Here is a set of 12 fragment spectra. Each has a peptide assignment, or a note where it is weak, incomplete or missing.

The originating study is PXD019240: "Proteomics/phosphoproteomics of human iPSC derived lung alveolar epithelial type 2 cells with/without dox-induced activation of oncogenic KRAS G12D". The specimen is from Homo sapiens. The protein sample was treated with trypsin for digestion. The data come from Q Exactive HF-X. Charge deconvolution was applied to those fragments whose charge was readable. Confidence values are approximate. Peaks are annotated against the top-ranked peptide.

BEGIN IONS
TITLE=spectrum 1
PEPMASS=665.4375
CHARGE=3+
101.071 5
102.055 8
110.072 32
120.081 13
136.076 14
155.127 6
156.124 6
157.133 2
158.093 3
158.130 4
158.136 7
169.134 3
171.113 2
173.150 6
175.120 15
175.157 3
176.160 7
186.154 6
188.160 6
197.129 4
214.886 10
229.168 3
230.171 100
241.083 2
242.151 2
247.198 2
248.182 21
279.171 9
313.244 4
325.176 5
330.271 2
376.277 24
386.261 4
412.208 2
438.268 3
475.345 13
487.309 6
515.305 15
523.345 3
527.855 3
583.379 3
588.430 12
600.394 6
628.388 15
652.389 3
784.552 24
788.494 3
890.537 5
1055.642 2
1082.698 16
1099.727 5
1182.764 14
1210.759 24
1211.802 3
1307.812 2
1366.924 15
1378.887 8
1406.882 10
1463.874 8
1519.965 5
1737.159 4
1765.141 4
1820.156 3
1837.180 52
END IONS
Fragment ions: 376.277 y1+, 475.345 y2+, 588.430 y3+, 784.552 y5+, 1366.924 y8+, 515.305 b2+, 628.388 b3+, 1082.698 b5+, 1210.759 b6+, 1307.812 b7+, 1406.882 b8+, 1519.965 b9+, 487.309 a2+, 600.394 a3+, 1182.764 a6+, 1378.887 a8+, 583.379 internal PK[TMT6plex]Q, 101.071 Imm-Q, 230.171 whole tag
Best candidate: [TMT6plex]-GK[Succinyl]LPK[TMT6plex]QPVIVK[TMT6plex]
Match confidence: 90%
Other contenders: none close
Modified residues: a TMT 6/10/11-plex tag on the N-terminus, succinylation on K2, a TMT 6/10/11-plex tag on K5 and a TMT 6/10/11-plex tag on K11
Calculated monoisotopic mass: 1993.2908 Da
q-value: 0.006

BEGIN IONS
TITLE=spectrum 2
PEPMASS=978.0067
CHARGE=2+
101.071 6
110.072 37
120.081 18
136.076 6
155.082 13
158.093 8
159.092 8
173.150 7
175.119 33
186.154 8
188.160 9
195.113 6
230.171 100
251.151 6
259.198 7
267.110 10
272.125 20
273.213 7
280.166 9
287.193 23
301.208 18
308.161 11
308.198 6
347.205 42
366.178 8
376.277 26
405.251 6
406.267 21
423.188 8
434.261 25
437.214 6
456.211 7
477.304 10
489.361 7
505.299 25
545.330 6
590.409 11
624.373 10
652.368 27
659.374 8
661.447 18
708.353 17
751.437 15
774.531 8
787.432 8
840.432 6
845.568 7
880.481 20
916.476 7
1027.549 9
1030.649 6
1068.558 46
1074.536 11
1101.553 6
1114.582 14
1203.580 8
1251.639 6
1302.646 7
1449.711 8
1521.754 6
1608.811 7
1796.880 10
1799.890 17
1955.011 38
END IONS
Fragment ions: 175.119 y1+, 347.205 y3+, 840.432 y7+, 1074.536 y9+, 1203.580 y10+, 1302.646 y11+, 1449.711 y12+, 287.193 b1+, 434.261 b2+, 505.299 b3+, 652.368 b4+, 751.437 b5+, 880.481 b6+, 1027.549 b7+, 1114.582 b8+, 1251.639 b9+, 158.093 y1-NH3+, 259.198 a1+, 406.267 a2+, 477.304 a3+, 624.373 a4+, 251.151 internal HL, 101.071 Imm-Q, 110.072 Imm-H, 120.081 Imm-F, 230.171 whole tag
Best candidate: [TMT6plex]-GFAFVEFSHLQDATR at M+1
Match confidence: 99%
Other contenders: none close
Modified residues: a TMT 6/10/11-plex tag on the N-terminus
Calculated monoisotopic mass: 1952.9948 Da
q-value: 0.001

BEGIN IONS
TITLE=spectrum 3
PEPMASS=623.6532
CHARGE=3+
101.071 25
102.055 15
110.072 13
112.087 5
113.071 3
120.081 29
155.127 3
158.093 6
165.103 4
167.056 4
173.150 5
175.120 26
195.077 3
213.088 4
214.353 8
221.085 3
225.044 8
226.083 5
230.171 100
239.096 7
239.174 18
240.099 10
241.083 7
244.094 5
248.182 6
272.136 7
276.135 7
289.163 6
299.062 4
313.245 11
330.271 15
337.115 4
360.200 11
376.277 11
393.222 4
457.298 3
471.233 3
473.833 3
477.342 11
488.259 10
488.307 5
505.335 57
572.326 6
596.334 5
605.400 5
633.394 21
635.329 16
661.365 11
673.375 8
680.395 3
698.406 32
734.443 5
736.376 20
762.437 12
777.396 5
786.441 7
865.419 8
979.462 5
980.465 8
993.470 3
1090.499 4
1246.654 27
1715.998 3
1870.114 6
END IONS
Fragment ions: 175.120 y1+, 289.163 y2+, 360.200 y3+, 488.259 y4+, 635.329 y5+, 736.376 y6+, 865.419 y7+, 979.462 y8+, 505.335 b2+, 633.394 b3+, 762.437 b4+, 158.093 y1-NH3+, 272.136 y2-NH3+, 471.233 y4-NH3+, 1090.499 y9-NH3+, 488.307 b2-NH3+, 330.271 a1+, 477.342 a2+, 605.400 a3+, 734.443 a4+, 101.071 Imm-Q, 102.055 Imm-E, 112.087 Imm-R-NH3, 120.081 Imm-F, 230.171 whole tag
Best candidate: K[TMT6plex]FQEQNETFQANR
Match confidence: 95%
Other contenders: [TMT6plex]-KFQEQNETFQANR (5%)
Positional isomers that this scan does not fully resolve.
Modified residues: a TMT 6/10/11-plex tag on K1
Calculated monoisotopic mass: 1867.9380 Da
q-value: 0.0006

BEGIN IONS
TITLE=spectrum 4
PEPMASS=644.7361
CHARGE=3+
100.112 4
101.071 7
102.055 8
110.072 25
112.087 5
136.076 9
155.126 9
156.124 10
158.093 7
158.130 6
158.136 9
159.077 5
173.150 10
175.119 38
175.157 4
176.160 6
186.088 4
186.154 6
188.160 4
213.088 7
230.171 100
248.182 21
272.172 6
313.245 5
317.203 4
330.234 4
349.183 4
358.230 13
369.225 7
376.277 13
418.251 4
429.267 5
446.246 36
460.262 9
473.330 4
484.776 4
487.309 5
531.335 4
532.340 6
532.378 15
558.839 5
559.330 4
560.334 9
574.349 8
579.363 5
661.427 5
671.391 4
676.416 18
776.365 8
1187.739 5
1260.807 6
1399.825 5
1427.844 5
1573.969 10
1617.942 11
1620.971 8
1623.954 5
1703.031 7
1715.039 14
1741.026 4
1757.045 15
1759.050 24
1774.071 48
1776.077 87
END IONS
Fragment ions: 175.119 y1+, 532.378 y2+, 661.427 y3+, 1260.807 y6+, 1573.969 y9+, 358.230 b1+, 429.267 b2+, 671.391 b4+, 1399.825 b8+, 158.093 y1-NH3+, 330.234 a1+, 101.071 Imm-Q, 102.055 Imm-E, 112.087 Imm-R-NH3, 230.171 whole tag
Best candidate: [TMT6plex]-QALEK[TMT6plex]LEEK[TMT6plex]R at M+1
Match confidence: 99%
Other contenders: none close
Modified residues: a TMT 6/10/11-plex tag on the N-terminus, a TMT 6/10/11-plex tag on K5 and a TMT 6/10/11-plex tag on K9
Calculated monoisotopic mass: 1930.1820 Da
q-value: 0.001

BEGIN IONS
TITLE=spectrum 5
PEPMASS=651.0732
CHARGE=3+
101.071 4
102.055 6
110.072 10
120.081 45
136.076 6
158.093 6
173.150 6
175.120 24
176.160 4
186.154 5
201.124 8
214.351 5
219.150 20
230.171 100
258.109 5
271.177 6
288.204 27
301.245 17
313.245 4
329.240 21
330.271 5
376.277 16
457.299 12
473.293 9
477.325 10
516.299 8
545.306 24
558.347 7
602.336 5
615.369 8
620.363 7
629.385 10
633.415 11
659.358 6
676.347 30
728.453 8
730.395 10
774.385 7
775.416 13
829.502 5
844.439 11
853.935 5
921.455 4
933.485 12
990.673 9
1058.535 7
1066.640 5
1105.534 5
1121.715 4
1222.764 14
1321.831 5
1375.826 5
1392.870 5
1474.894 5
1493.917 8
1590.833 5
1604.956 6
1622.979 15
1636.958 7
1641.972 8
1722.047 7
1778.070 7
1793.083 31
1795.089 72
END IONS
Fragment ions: 376.277 y1+, 477.325 y2+, 633.415 y4+, 990.673 y5+, 1121.715 y6+, 1222.764 y7+, 1321.831 y8+, 1392.870 y9+, 1493.917 y10+, 329.240 b1+, 457.299 b2+, 558.347 b3+, 629.385 b4+, 728.453 b5+, 829.502 b6+, 1604.956 y11-NH3+, 301.245 a1+, 101.071 Imm-Q, 230.171 whole tag
Best candidate: [TMT6plex]-VQTAVTMK[TMT6plex]GVTK[TMT6plex] at M+1
Match confidence: 90%
Other contenders: [TMT6plex]-VQTAVTMGK[TMT6plex]VTK[TMT6plex] at M+1 (10%)
Different peptides fit this precursor.
Modified residues: a TMT 6/10/11-plex tag on the N-terminus, a TMT 6/10/11-plex tag on K8 and a TMT 6/10/11-plex tag on K12
Calculated monoisotopic mass: 1949.1952 Da
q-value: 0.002

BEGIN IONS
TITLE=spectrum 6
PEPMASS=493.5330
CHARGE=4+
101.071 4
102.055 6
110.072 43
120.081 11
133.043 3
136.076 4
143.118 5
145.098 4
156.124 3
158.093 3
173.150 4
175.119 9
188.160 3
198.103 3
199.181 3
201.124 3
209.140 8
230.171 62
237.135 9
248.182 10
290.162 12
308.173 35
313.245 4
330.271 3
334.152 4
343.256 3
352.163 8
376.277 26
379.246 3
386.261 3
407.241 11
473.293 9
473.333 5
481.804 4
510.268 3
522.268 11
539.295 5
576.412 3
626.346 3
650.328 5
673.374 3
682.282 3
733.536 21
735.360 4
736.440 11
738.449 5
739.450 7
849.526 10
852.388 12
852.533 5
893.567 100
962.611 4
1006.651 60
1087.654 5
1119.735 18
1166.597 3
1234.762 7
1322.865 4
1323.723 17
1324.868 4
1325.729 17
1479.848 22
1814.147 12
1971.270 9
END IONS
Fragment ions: 376.277 y1+, 733.536 y2+, 893.567 y3+, 1006.651 y4+, 1119.735 y5+, 1234.762 y6+, 308.173 b3+, 407.241 b4+, 522.268 b5+, 650.328 b6+, 852.388 b8+, 290.162 b3-H2O+, 143.118 a2+, 379.246 a4+, 209.140 internal HV-CO, 237.135 internal HV, 352.163 internal HVD, 101.071 Imm-Q, 110.072 Imm-H, 133.043 Imm-C(cam), 230.171 whole tag
Best candidate: GIHVDQSDLLC[Carbamidomethyl]K[TMT6plex]K[TMT6plex]
Match confidence: 99%
Other contenders: none close
Modified residues: carbamidomethylation on C11, a TMT 6/10/11-plex tag on K12 and a TMT 6/10/11-plex tag on K13
Calculated monoisotopic mass: 1970.1025 Da
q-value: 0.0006

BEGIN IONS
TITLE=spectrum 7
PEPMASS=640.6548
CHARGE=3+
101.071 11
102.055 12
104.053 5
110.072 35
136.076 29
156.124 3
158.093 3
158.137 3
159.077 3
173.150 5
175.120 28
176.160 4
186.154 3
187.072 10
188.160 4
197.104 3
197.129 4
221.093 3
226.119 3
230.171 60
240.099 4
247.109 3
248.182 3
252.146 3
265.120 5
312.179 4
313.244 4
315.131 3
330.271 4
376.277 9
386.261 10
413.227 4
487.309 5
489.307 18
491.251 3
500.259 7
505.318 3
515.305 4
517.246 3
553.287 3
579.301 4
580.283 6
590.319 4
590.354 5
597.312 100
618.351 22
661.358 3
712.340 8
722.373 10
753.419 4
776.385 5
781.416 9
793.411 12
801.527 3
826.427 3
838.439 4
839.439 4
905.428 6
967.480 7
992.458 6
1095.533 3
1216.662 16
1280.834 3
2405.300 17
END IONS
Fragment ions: 175.120 y1+, 312.179 y2+, 413.227 y3+, 500.259 y4+, 597.312 y5+, 712.340 y6+, 489.307 b2+, 618.351 b3+, 781.416 b4+, 838.439 b5+, 967.480 b6+, 1095.533 b7+, 158.093 y1-NH3+, 579.301 y5-H2O+, 580.283 y5-NH3+, 590.354 a3+, 753.419 a4+, 159.077 internal GE-CO, 187.072 internal GE, 221.093 internal YG, 315.131 internal GEQ, 487.309 internal K[TMT6plex]E, 101.071 Imm-Q, 102.055 Imm-E, 104.053 Imm-M, 110.072 Imm-H, 136.076 Imm-Y, 230.171 whole tag
Best candidate: MK[TMT6plex]EYGEQIDPSTHR
Match confidence: 99%
Other contenders: none close
Modified residues: a TMT 6/10/11-plex tag on K2
Calculated monoisotopic mass: 1918.9410 Da
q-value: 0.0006

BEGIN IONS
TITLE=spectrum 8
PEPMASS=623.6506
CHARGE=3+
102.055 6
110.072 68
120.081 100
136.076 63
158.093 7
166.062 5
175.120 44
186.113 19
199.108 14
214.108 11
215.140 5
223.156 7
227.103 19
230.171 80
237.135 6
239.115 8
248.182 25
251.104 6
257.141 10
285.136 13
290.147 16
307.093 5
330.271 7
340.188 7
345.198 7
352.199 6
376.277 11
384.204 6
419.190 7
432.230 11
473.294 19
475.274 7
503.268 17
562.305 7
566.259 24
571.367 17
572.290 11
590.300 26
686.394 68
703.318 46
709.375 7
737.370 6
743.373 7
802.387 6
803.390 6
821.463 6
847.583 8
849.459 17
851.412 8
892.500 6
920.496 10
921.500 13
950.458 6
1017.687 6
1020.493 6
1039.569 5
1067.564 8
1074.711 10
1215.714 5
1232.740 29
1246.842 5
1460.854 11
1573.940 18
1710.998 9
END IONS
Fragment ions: 175.120 y1+, 290.147 y2+, 419.190 y3+, 566.259 y4+, 703.318 y5+, 802.387 y6+, 1020.493 y8+, 571.367 b2+, 686.394 b3+, 849.459 b4+, 920.496 b5+, 1067.564 b6+, 158.093 y1-NH3+, 821.463 a4+, 892.500 a5+, 1039.569 a6+, 237.135 internal VH, 257.141 internal HF-CO, 285.136 internal HF, 384.204 internal FVH, 102.055 Imm-E, 110.072 Imm-H, 120.081 Imm-F, 136.076 Imm-Y, 230.171 whole tag
Best candidate: [TMT6plex]-LK[Succinyl]DYAFVHFEDR
Match confidence: 90%
Other contenders: none close
Modified residues: a TMT 6/10/11-plex tag on the N-terminus and succinylation on K2
Calculated monoisotopic mass: 1867.9308 Da
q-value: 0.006

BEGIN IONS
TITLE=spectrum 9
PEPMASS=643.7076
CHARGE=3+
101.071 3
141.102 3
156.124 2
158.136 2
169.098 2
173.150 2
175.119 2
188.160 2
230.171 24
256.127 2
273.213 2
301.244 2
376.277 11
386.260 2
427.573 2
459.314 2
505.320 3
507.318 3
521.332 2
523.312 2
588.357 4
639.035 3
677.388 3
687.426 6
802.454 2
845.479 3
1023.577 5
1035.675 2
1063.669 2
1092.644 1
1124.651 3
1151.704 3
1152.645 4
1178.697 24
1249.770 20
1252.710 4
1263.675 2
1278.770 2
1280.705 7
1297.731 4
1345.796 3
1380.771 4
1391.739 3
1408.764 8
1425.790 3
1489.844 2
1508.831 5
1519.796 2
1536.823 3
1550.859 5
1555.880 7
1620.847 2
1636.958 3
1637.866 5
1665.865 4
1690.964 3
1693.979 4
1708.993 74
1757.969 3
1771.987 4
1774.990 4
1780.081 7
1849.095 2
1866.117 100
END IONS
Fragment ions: 376.277 y1+, 505.320 y2+, 521.332 b2+, 1063.669 b5+, 1178.697 b6+, 588.357 y3-CH4SO+, 687.426 y4-CH4SO+, 802.454 y5-CH4SO+, 1489.844 b9-CH4SO+, 1536.823 b9-NH3+, 1035.675 a5+, 230.171 whole tag
Best candidate: YK[TMT6plex]ANK[TMT6plex]DVM[Oxidation]EK[TMT6plex]
Match confidence: 70%
Other contenders: none close

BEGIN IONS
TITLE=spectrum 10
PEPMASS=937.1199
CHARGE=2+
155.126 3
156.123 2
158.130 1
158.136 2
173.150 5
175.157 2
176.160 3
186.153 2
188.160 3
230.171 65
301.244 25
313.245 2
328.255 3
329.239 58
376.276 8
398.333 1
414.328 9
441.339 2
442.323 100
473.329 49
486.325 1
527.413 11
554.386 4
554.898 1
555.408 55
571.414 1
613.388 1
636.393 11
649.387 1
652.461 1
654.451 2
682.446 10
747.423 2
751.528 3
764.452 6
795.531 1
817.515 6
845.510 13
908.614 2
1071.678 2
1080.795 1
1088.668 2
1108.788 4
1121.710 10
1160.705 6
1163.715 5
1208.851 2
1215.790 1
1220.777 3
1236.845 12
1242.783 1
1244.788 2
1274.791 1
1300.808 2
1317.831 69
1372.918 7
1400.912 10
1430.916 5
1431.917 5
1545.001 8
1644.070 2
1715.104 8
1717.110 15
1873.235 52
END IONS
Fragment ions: 376.276 y1+, 473.329 y2+, 636.393 y3+, 764.452 y4+, 1121.710 y5+, 1220.777 y6+, 1317.831 y7+, 1430.916 y8+, 329.239 b1+, 442.323 b2+, 555.408 b3+, 652.461 b4+, 751.528 b5+, 1108.788 b6+, 554.898 b6++, 1236.845 b7+, 747.423 y4-NH3+, 1300.808 y7-NH3+, 301.244 a1+, 414.328 a2+, 527.413 a3+, 1080.795 a6+, 1208.851 a7+, 486.325 internal K[TMT6plex]Q, 554.386 internal PVK[TMT6plex], 649.387 internal K[TMT6plex]QY, 682.446 internal PVK[TMT6plex]Q, 845.510 internal PVK[TMT6plex]QY, 230.171 whole tag, 1431.917 y8+ M+1
Best candidate: [TMT6plex]-VLIPVK[TMT6plex]QYPK[TMT6plex] at M+1
Match confidence: 99%
Other contenders: none close
Modified residues: a TMT 6/10/11-plex tag on the N-terminus, a TMT 6/10/11-plex tag on K6 and a TMT 6/10/11-plex tag on K10
Calculated monoisotopic mass: 1871.2217 Da
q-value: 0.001

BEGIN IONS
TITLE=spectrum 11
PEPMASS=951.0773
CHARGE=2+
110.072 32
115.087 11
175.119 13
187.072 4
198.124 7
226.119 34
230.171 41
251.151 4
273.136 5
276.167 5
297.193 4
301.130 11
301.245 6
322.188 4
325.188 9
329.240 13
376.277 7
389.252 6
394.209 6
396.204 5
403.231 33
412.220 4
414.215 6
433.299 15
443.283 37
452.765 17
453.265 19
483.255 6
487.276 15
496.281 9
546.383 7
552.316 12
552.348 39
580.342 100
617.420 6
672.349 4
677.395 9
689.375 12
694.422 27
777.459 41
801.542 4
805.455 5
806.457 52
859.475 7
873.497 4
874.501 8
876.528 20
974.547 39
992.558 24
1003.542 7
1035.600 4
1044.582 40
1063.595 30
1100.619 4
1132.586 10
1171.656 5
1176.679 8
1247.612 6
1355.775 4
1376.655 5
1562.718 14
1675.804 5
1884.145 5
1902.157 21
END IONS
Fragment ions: 376.277 y1+, 433.299 y2+, 546.383 y3+, 617.420 y4+, 801.542 y6+, 187.072 b2+, 859.475 b6+, 1100.619 b8+, 1171.656 b9+, 1355.775 b11+, 230.171 whole tag
Best candidate: EGSLK[TMT6plex]DQLALAIGK[TMT6plex]
Match confidence: 90%
Other contenders: none close
Modified residues: a TMT 6/10/11-plex tag on K5 and a TMT 6/10/11-plex tag on K14
Calculated monoisotopic mass: 1900.1399 Da
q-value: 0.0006

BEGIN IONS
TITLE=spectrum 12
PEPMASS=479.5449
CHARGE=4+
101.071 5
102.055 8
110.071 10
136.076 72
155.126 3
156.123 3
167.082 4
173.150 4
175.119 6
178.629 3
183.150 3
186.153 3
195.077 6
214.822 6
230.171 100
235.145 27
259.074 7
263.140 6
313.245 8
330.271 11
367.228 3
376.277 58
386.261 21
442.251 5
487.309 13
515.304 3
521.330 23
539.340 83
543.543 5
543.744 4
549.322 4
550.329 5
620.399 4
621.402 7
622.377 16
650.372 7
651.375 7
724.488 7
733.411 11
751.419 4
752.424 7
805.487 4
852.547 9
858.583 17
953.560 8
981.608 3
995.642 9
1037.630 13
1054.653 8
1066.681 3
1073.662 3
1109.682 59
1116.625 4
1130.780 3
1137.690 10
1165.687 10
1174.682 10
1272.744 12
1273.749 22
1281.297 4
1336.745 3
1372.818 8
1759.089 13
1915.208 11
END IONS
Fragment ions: 376.277 y1+, 539.340 y2+, 367.228 b1+, 724.488 b2+, 852.547 b3+, 1037.630 b5+, 1165.687 b6+, 521.330 y2-H2O+, 1137.690 a6+, 101.071 Imm-Q, 110.071 Imm-H, 136.076 Imm-Y, 230.171 whole tag
Best candidate: [TMT6plex]-HK[TMT6plex]QQGQPLYK[TMT6plex] at M+1
Match confidence: 99%
Other contenders: none close
Modified residues: a TMT 6/10/11-plex tag on the N-terminus, a TMT 6/10/11-plex tag on K2 and a TMT 6/10/11-plex tag on K10
Calculated monoisotopic mass: 1913.1456 Da
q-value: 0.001